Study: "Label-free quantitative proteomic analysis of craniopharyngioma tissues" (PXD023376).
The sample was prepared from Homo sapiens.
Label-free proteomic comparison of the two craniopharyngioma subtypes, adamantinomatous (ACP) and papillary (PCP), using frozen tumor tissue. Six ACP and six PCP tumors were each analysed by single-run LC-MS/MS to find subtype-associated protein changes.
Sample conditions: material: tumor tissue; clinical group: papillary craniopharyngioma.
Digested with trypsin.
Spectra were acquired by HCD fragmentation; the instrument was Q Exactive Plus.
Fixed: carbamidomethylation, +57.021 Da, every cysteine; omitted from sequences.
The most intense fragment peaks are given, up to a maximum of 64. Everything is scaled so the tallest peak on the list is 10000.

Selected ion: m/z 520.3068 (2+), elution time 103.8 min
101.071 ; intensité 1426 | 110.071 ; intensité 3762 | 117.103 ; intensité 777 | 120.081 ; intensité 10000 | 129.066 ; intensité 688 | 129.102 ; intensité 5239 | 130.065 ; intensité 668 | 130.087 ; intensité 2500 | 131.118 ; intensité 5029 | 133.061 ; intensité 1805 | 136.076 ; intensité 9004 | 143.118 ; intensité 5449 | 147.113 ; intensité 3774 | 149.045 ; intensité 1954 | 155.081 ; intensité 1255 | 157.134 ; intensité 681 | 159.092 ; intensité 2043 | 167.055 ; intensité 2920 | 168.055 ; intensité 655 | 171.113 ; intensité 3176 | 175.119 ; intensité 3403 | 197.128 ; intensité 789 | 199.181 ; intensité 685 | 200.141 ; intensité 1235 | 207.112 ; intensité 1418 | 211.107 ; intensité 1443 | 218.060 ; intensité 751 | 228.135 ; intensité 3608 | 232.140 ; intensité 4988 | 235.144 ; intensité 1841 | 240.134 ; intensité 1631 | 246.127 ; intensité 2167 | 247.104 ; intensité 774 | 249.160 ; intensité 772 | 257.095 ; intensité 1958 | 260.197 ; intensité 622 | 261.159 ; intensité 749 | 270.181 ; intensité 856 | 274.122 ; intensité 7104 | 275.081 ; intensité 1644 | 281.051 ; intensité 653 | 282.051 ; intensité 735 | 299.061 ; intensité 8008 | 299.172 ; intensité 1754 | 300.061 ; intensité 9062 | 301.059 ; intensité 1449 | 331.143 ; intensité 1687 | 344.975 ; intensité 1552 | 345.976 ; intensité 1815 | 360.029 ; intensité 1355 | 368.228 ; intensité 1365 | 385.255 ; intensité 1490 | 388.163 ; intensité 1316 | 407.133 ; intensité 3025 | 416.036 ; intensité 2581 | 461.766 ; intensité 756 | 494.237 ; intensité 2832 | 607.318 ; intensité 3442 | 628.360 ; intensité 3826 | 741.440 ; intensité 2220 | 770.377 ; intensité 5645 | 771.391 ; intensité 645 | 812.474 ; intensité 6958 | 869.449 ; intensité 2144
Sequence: VQALGWPLR, 99%
Modifications: none
Monoisotopic mass: 1038.5974 Da
Matched intensity: 18%
Backbone bonds with an ion: 5 of 8
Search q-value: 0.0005
Source protein: ADAMTS-like protein 5 (ADAMTSL5, Q6ZMM2)
Neutral mass: 1038.599 Da
What each peak is: 101.071 (Imm-Q); 159.092 (Imm-W); 175.119 (y1); 200.141 (a2); 211.107 (b2-NH3); 228.135 (b2); 299.172 (b3); 368.228 (y3-NH3); 385.255 (y3); 628.360 (y5); 741.440 (y6); 812.474 (y7)